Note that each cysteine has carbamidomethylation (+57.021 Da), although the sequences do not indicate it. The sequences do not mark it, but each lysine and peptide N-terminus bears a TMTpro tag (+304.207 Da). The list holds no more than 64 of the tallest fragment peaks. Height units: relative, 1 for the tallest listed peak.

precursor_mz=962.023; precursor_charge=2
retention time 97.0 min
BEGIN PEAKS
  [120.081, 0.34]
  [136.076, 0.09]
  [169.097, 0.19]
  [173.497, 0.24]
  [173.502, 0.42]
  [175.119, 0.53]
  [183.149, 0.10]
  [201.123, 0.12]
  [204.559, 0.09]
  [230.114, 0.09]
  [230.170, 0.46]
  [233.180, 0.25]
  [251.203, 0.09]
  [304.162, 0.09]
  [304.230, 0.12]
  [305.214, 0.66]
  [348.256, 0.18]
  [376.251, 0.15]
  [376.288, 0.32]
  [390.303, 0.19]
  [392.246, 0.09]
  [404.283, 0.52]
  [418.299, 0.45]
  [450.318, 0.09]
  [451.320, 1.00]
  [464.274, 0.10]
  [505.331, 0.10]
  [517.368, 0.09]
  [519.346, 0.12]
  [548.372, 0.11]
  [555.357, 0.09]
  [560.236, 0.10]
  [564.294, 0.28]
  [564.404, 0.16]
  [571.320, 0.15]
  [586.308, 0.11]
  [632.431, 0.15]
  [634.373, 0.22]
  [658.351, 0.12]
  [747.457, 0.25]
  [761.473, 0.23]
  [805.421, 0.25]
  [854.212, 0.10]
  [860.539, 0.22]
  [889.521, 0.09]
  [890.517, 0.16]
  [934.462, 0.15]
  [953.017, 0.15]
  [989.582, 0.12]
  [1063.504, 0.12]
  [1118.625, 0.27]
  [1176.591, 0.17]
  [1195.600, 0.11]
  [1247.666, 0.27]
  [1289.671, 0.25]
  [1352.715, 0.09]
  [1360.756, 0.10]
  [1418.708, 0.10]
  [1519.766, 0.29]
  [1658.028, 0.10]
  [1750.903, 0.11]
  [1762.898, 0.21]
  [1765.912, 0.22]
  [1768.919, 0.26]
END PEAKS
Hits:
- VTELLEEFSPAVER (prob. 99%)
Explained intensity: 42%
Cleavages seen: 11 of 13
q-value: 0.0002
Taxon: Rattus norvegicus
Stretches of unproven order: P10-V12
Peak identities: Imm-F at 120.08, y1 at 175.12, y2 at 304.16, whole tag at 305.21, a1 at 376.29, b1 at 404.28, b2 at 505.33, y5 at 571.32, b3 at 634.37, y6 at 658.35, b4 at 747.46, y7 at 805.42, b5 at 860.54, y8 at 934.46, parent-H2O 2+ at 953.02, b6 at 989.58, y9 at 1063.50, b7 at 1118.63, y10 at 1176.59, y11 at 1289.67, b9 at 1352.72, y12 at 1418.71, y13 at 1519.77
Looks chimeric with: LTLEELDEIIK/2 at m/z 962.58, with y1 at 451.32, b2 at 519.35, y2 at 564.40, b3 at 632.43, b4 at 761.47, b5 at 890.52, b8 at 1247.67, b9 at 1360.76

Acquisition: The sample material stems from Rattus norvegicus. Sample conditions: material: whole brain. Proteins were proteolysed with trypsin. Fragmentation by HCD; spectra measured on Orbitrap Fusion.